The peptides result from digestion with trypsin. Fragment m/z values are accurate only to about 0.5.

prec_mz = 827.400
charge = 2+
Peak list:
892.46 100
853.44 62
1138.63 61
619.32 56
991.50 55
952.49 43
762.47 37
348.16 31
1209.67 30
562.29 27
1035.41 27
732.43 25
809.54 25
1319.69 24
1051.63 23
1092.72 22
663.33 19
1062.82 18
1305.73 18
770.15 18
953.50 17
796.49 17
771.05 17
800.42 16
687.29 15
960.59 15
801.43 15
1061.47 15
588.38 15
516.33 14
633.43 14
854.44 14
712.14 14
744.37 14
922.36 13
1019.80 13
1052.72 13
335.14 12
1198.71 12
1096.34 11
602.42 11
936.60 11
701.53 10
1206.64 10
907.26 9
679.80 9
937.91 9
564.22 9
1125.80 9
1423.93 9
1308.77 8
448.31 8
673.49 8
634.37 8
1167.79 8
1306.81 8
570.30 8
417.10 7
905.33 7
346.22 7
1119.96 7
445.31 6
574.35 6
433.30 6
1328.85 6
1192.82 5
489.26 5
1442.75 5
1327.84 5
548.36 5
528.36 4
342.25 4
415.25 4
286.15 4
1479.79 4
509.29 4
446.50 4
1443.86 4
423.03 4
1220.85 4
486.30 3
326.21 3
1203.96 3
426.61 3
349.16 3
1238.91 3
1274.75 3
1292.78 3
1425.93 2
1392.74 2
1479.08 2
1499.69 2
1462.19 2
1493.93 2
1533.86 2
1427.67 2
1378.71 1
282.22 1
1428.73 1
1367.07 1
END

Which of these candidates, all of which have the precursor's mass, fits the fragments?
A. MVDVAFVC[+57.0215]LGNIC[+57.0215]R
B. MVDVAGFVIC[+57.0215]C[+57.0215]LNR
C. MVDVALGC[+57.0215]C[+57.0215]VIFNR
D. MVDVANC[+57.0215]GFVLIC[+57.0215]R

MVDVAFVC[+57.0215]LGNIC[+57.0215]R (A). Series b and y, matched ions: 24 for A, 11 for B, 9 for C and 13 for D.

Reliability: 0.99
What each peak is: 335.14 is y2 | 346.22 is b3 | 445.31 is b4 | 448.31 is y3 | 516.33 is b5 | 562.29 is y4 | 619.32 is y5 | 663.33 is b6 | 732.43 is y6 | 744.37 is b7-H2O | 762.47 is b7 | 892.46 is y7 | 922.36 is b8 | 991.50 is y8 | 1035.41 is b9 | 1138.63 is y9 | 1206.64 is b11 | 1209.67 is y10 | 1308.77 is y11 | 1319.69 is b12 | 1479.79 is b13